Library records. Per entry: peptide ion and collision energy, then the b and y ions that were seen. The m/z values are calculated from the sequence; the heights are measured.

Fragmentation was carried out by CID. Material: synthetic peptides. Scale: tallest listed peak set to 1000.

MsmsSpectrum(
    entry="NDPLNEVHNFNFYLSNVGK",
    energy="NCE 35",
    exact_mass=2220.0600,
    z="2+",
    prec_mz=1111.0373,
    peaks=[(504.278,40,"y5"),(554.257,10,"b5"),(617.362,30,"y6"),(683.299,20,"b6"),(780.425,50,"y7"),(782.368,50,"b7"),(891.434,40,"y15^2"),(902.918,20,"b15^2"),(919.427,50,"b8"),(927.493,30,"y8"),(996.502,1000,"y17^2"),(1009.474,60,"b17^2"),(1033.470,40,"b9"),(1041.536,50,"y9"),(1054.016,20,"y18^2"),(1180.538,30,"b10"),(1188.605,50,"y10"),(1294.581,20,"b11"),(1302.648,100,"y11"),(1439.707,150,"y12"),(1441.650,70,"b12"),(1538.775,50,"y13"),(1604.713,30,"b13"),(1667.818,20,"y14"),(1717.797,30,"b14")]
)

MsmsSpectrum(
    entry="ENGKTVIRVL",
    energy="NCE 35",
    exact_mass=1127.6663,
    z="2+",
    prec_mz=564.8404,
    peaks=[(387.271,333,"y3"),(443.298,167,"y8^2"),(449.759,250,"b8^2"),(499.293,583,"b9^2"),(500.355,1000,"y4"),(599.424,417,"y5"),(700.472,1000,"y6"),(885.588,83,"y8")]
)

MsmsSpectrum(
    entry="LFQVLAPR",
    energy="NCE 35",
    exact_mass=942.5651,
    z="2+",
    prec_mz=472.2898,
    peaks=[(175.119,60,"y1"),(261.160,200,"b2"),(272.172,410,"y2"),(342.214,440,"y6^2"),(343.209,1000,"y3"),(389.218,340,"b3"),(415.748,160,"y7^2"),(456.293,690,"y4"),(488.287,340,"b4"),(555.361,450,"y5"),(601.371,650,"b5"),(672.408,300,"b6"),(683.420,460,"y6"),(769.461,70,"b7"),(830.488,20,"y7")]
)

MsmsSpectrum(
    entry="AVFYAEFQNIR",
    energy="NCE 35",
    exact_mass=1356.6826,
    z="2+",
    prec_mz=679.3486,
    peaks=[(288.203,90,"y2"),(318.181,140,"b3"),(402.246,320,"y3"),(403.711,50,"y6^2"),(481.245,130,"b4"),(520.762,30,"y8^2"),(530.305,290,"y4"),(552.282,240,"b5"),(594.296,1000,"y9^2"),(643.830,30,"y10^2"),(806.416,540,"y6"),(828.393,220,"b7"),(877.453,560,"y7"),(956.451,220,"b8"),(1040.516,300,"y8"),(1070.494,100,"b9"),(1183.578,200,"b10"),(1187.584,110,"y9")]
)

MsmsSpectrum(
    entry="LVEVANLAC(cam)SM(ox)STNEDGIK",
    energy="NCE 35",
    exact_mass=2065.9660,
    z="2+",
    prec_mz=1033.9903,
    peaks=[(317.218,50,"y3"),(342.202,40,"b3"),(432.245,90,"y4"),(441.271,50,"b4"),(512.308,80,"b5"),(561.288,50,"y5"),(626.351,60,"b6"),(675.331,170,"y6"),(721.319,50,"y13^2"),(739.435,230,"b7"),(776.378,140,"y7"),(778.340,20,"y14^2"),(810.472,210,"b8"),(813.859,80,"y15^2"),(863.411,470,"y8"),(927.914,140,"y17^2"),(970.503,240,"b9"),(977.448,20,"y18^2"),(1010.446,200,"y9"),(1057.535,40,"b10"),(1097.478,480,"y10"),(1204.570,170,"b11"),(1257.509,890,"y11"),(1291.602,40,"b12"),(1328.546,1000,"y12"),(1392.650,60,"b13"),(1441.630,190,"y13"),(1506.693,80,"b14"),(1555.673,260,"y14"),(1626.710,180,"y15"),(1635.735,90,"b15"),(1725.778,20,"y16"),(1750.762,90,"b16"),(1920.868,70,"b18")]
)